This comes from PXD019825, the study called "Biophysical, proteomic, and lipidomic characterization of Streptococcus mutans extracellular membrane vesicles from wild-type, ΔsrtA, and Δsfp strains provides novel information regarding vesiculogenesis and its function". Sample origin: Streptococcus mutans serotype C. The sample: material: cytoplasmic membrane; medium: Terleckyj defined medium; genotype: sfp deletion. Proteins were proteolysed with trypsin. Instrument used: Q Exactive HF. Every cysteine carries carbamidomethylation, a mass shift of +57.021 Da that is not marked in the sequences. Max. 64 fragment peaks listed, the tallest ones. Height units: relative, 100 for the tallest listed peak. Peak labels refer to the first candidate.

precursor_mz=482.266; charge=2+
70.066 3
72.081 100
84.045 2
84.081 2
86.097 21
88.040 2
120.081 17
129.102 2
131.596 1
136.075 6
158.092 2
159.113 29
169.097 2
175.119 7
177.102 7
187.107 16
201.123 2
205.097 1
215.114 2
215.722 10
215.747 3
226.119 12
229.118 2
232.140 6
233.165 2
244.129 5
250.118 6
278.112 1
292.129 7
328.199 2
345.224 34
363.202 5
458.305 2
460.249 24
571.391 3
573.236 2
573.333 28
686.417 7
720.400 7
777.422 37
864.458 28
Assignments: {"imm V": 72.081, "y7": 777.422, "y3": 345.224, "a2": 159.113, "y8": 864.458, "y5": 573.333, "y4": 460.249, "imm L/I": 86.097, "imm F": 120.081, "b2": 187.107, "b3-H2O": 226.119, "int. SGF": 292.129, "y6": 720.400, "y1": 175.119, "int. GF-CO": 177.102, "y2": 232.140, "b3": 244.129, "b2-H2O": 169.097, "y2-NH3": 215.114, "imm D": 88.040, "int. ID": 229.118, "y3-NH3": 328.199, "int. ID-CO": 201.123, "y1-NH3": 158.092, "int. GF": 205.097}
Candidate sequences: {"VSGFIDLGR": "99%"}
PTMs: none; Theoretical neutral mass: 962.5185 Da; Share of listed intensity explained: 87%; Backbone bonds with an ion: 8 of 8; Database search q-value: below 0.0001; Source protein: Aminoglycoside O-phosphotransferase APH(3')-IIIa (aphA3, A0A7T1TW32); Order not shown by the fragments: none